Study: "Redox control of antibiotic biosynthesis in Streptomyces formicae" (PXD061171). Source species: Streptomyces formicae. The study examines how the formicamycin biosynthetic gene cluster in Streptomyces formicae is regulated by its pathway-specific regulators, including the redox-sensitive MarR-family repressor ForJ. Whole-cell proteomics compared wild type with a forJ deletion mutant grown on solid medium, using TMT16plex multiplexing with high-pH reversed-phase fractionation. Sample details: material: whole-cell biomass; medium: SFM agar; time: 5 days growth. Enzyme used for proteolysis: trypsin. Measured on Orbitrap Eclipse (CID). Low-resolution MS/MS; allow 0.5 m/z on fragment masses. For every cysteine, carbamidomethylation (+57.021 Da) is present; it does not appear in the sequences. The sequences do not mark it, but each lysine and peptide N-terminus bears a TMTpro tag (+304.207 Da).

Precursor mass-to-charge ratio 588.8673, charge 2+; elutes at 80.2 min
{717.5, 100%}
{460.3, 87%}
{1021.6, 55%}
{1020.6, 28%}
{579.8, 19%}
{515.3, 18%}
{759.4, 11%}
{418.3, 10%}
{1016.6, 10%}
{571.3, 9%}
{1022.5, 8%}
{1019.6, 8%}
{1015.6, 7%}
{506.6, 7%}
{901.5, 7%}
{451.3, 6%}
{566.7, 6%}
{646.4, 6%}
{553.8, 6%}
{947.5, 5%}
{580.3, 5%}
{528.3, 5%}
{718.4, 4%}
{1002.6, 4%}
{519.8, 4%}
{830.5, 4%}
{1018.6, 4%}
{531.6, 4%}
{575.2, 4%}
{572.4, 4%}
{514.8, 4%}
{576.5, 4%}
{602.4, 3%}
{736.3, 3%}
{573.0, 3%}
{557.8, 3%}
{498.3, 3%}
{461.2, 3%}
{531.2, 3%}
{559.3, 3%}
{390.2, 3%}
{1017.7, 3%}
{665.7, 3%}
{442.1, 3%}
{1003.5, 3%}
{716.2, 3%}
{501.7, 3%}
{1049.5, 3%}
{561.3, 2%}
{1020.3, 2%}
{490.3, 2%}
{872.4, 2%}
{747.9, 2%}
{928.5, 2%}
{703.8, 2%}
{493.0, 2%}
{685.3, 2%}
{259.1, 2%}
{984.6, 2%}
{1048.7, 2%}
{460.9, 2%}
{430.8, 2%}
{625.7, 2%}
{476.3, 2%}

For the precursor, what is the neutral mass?
1175.720 Da, obtained as 2 × (m/z − 1.00728).

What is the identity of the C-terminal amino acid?
R = arginine.

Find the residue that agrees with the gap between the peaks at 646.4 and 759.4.
The residue mass of leucine or isoleucine (L/I) is 113.1, which matches the gap of 113.0.

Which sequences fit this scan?
LLADLATR
Chance of being right: 90%
Next best: -

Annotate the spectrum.
418.3  b1
460.3  y4
579.8  precursor-H2O++
602.4  b3
646.4  y6
717.5  b4
718.4  b4 M+1
759.4  y7
830.5  b5
901.5  b6
984.6  b7-H2O
1002.6  b7
1003.5  b7 M+1